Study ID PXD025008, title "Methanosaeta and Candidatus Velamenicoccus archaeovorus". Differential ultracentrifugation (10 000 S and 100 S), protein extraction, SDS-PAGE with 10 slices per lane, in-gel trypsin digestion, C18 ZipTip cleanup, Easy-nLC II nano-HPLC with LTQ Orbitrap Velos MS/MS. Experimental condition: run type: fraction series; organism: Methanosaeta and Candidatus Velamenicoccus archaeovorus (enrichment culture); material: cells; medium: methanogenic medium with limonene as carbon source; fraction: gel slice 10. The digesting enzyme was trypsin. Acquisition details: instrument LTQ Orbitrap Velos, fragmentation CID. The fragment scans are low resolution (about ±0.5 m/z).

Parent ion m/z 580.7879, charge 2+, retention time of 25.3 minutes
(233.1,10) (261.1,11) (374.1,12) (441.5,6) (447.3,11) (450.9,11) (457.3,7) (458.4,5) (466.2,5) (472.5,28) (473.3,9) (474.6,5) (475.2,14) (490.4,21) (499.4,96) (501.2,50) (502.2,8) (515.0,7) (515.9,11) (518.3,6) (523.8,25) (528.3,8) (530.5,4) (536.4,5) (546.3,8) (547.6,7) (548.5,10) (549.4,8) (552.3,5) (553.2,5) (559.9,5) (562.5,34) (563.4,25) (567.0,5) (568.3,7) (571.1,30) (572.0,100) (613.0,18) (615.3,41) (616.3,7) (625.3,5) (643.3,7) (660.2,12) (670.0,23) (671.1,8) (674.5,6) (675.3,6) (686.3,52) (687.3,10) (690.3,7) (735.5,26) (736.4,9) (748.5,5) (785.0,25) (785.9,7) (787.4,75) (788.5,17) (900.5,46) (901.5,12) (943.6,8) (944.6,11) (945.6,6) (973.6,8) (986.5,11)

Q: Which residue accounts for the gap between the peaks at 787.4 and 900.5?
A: The residue mass of leucine or isoleucine (L/I) is 113.1, which matches the gap of 113.1.

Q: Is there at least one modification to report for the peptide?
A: Negative.

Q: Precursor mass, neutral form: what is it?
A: Multiplying (m/z − 1.00728) by 2 gives a neutral mass of 1159.561 Da.

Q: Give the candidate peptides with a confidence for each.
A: YPLTANPNDR (prob. 99%)

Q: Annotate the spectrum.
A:
| m/z | ion |
|---|---|
| 233.1 | a2 |
| 261.1 | b2 |
| 374.1 | b3 |
| 447.3 | a4 |
| 450.9 | y8 2+ |
| 457.3 | b4-H2O |
| 475.2 | b4 |
| 499.4 | y9 2+ |
| 501.2 | y4 |
| 502.2 | y4 isotope |
| 518.3 | a5 |
| 528.3 | b5-H2O |
| 546.3 | b5 |
| 572.0 | p-H2O 2+ |
| 615.3 | y5 |
| 616.3 | y5 isotope |
| 643.3 | b6-NH3 |
| 660.2 | b6 |
| 686.3 | y6 |
| 687.3 | y6 isotope |
| 787.4 | y7 |
| 788.5 | y7 isotope |
| 900.5 | y8 |
| 901.5 | y8 isotope |
| 986.5 | b9 |

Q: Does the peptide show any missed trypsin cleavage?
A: Missed cleavages: none.

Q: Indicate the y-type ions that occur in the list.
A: y4, y5, y6, y7, y8 and y9.